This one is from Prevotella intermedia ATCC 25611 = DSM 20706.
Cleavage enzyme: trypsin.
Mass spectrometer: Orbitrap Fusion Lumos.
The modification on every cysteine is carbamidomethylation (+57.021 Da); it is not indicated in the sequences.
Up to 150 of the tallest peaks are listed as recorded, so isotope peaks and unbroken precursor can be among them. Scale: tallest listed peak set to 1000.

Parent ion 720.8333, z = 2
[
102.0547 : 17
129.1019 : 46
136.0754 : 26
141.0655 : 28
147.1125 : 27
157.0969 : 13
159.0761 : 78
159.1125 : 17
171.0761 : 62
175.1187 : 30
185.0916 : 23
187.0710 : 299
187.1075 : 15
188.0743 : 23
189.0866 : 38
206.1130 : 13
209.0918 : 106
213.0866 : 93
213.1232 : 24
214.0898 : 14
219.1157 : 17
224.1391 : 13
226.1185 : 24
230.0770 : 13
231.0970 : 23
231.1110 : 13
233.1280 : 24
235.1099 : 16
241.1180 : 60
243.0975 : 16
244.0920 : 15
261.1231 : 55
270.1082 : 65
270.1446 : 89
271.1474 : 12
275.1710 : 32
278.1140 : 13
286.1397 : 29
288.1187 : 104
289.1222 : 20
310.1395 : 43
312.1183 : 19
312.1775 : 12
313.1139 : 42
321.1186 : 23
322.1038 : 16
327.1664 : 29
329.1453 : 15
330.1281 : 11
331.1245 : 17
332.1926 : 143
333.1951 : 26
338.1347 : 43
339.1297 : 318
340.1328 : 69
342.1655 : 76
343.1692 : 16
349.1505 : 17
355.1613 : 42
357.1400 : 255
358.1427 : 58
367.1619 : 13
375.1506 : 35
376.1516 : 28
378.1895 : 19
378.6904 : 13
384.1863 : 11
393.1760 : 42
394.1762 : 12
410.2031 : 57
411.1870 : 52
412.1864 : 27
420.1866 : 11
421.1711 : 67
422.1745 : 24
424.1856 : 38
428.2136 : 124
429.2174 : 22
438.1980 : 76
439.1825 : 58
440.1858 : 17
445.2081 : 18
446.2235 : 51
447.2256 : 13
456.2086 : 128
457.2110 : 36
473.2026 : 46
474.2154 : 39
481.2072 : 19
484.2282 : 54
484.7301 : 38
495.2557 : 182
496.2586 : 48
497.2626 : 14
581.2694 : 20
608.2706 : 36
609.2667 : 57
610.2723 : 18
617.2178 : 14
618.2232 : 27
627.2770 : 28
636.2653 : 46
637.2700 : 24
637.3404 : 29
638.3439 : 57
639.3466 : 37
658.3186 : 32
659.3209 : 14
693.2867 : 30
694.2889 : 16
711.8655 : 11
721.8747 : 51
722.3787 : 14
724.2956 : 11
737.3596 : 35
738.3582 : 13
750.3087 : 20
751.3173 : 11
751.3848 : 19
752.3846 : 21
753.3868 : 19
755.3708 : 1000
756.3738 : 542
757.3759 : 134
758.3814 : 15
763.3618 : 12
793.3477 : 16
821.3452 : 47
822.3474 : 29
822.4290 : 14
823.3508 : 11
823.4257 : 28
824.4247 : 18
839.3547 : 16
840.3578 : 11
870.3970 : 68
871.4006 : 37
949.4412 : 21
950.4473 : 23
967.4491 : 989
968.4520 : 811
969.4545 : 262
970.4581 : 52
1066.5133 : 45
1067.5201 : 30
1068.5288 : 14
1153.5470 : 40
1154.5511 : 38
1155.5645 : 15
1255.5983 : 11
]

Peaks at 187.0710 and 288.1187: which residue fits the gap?
The gap comes to 101.0477. The residue that fits is threonine (T), residue mass 101.0477.

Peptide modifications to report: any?
No, none.

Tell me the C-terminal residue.
Lysine [K].

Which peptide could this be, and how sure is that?
1. GETSVPDPYYGGAK	99%

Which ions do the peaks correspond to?
102.05 = imm. E, 129.10 = y1-H2O, 136.08 = imm. Y, 147.11 = y1, 159.08 = a2, 159.11 = internal SV-CO, 171.08 = internal TS-H2O, 185.09 = internal PD-CO, 187.07 = b2, 187.11 = internal SV, 188.07 = b2 M+1, 189.09 = internal TS, 213.09 = internal PD, 214.09 = internal PD M+1, 231.10 = internal ET, 233.13 = internal PY-CO, 261.12 = internal PY, 270.11 = b3-H2O, 275.17 = y3, 278.11 = internal YGG, 288.12 = b3, 289.12 = b3 M+1, 310.14 = internal PDP, 332.19 = y4, 333.20 = y4 M+1, 349.15 = internal YGGA, 357.14 = b4-H2O, 358.14 = b4-H2O M+1, 375.15 = b4, 376.15 = internal DPY, 378.19 = y7(2+), 378.69 = y7(2+) M+1, 424.19 = internal PYY, 446.22 = a5, 447.23 = a5 M+1, 456.21 = b5-H2O, 457.21 = b5-H2O M+1, 473.20 = internal PDPY, 474.22 = b5, 481.21 = internal PYYG, 484.23 = y9(2+), 484.73 = y9(2+) M+1, 495.26 = y5, 496.26 = y5 M+1, 497.26 = y5 M+2, 609.27 = internal PYYGGA, 610.27 = internal PYYGGA M+1, 636.27 = internal PDPYY, 637.27 = internal PDPYY M+1, 658.32 = y6, 659.32 = y6 M+1, 693.29 = internal PDPYYG, 694.29 = internal PDPYYG M+1, 755.37 = y7, 756.37 = y7 M+1, 757.38 = y7 M+2, 758.38 = y7 M+3, 870.40 = y8, 871.40 = y8 M+1, 949.44 = y9-H2O, 950.45 = y9-H2O M+1, 967.45 = y9, 968.45 = y9 M+1, 969.45 = y9 M+2, 970.46 = y9 M+3, 1066.51 = y10, 1067.52 = y10 M+1, 1068.53 = y10 M+2, 1153.55 = y11, 1154.55 = y11 M+1, 1155.56 = y11 M+2

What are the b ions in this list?
b2, b3, b4 and b5.